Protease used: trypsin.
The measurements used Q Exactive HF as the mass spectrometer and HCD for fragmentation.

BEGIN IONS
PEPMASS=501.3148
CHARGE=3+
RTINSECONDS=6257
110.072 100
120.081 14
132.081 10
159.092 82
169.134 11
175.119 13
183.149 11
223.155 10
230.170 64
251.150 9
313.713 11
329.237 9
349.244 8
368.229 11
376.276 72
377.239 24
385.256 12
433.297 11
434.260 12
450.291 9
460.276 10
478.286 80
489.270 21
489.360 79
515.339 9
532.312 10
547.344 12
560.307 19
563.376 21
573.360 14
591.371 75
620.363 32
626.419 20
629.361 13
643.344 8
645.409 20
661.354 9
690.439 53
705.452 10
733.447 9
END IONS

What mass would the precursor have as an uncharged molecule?
In daltons, 1500.923, from (m/z − 1.00728) × 3.

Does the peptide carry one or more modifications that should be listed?
Yes, the peptide bears a TMT 6/10/11-plex tag on the N-terminus and a TMT 6/10/11-plex tag on K8.

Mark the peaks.
mz,ion
110.072,imm(H)
120.081,imm(F)
159.092,imm(W)
223.155,HL-CO internal
230.170,whole tag
251.150,HL internal
313.713,y3++
349.244,a1
376.276,y1
377.239,b1
450.291,a2
460.276,b2-H2O
478.286,b2
489.360,y2
563.376,a3
573.360,b3-H2O
591.371,b3
626.419,y3
690.439,b4

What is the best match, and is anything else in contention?
[TMT6plex]-FTIVWHLK[TMT6plex]
Est. probability: 99%

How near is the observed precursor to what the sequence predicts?
A theoretical m/z of 501.3147 puts the error at +0.2 ppm.

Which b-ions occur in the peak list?
b1, b2, b3 and b4.